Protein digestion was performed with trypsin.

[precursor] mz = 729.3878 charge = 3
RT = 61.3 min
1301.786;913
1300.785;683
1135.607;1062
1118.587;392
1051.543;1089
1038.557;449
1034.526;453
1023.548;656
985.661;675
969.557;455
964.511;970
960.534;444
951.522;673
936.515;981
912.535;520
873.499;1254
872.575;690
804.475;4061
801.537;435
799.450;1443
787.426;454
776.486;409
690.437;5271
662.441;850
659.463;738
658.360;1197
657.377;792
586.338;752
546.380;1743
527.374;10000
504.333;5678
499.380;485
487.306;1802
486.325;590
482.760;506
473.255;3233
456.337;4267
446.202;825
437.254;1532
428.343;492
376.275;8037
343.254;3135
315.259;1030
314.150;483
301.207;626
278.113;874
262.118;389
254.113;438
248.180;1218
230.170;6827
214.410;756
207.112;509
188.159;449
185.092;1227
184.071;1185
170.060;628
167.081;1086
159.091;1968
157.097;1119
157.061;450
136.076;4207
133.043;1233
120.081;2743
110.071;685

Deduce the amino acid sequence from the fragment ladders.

The precursor ion (m/z 729.3878, charge 3+) has a neutral mass of 2185.142 Da.

y series, read from the C-terminus, starting from water plus a proton (19.018):
y1 376.275: +357.257 = K(+229.16)
y2 504.333: +128.058 = Q
y? 951.522: +447.189 = unidentified residues
y? 1038.557: +87.035 = S
y? 1135.607: +97.050 = P
Step from the final y ion to the whole peptide (MH+): 1050.54 = unidentified residues

b series (read from the N-terminus; start 1.007, a proton):
b1 343.254: +342.247 = L/I with the terminal +229.16
b2 456.337: +113.083 = L/I
b3 527.374: +71.037 = A
b4 690.437: +163.063 = Y
b5 804.475: +114.038 = N
b6 964.511: +160.036 = C(+57.02)
b7 1051.543: +87.032 = S

From these steps alone: [TMT6plex]-LLAYNC[Carbamidomethyl]SPS[447.189]QK[TMT6plex]. L is written for L/I.

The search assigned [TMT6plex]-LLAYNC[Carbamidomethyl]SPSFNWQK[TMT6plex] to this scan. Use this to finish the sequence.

Gap 447.189 -> FNW (447.191)
Its calculated mass is 2185.140 Da, and the precursor gives 2185.142.

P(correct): 99%
Peak identities:
b3 527.374
y1 376.275
whole tag 230.170
y2 504.333
b4 690.437
b2 456.337
imm Y 136.076
b5 804.475
b1 343.254
imm F 120.081
imm W 159.091
y2-NH3 487.306
imm C(cam) 133.043
SP internal 185.092
SP-CO internal 157.097
b7 1051.543
SP-H2O internal 167.081
y7 1135.607
a1 315.259
a6 936.515
b6 964.511
YN internal 278.113
a4 662.441
PSFN internal 446.202
y5 951.522
a7 1023.548
y2-H2O 486.325
a2 428.343
a3 499.380
y4-NH3 787.426
y6 1038.557
a5 776.486
y7-NH3 1118.587
FN internal 262.118
Probably mixed in: [TMT6plex]-AGDIAAAIGLK[TMT6plex] (2+), giving b3 473.255, y3 546.380, b4 586.338, b5 657.377, y4 659.463, b7 799.450, y6 801.537, y7 872.575, b8 912.535, b9 969.557, y8 985.661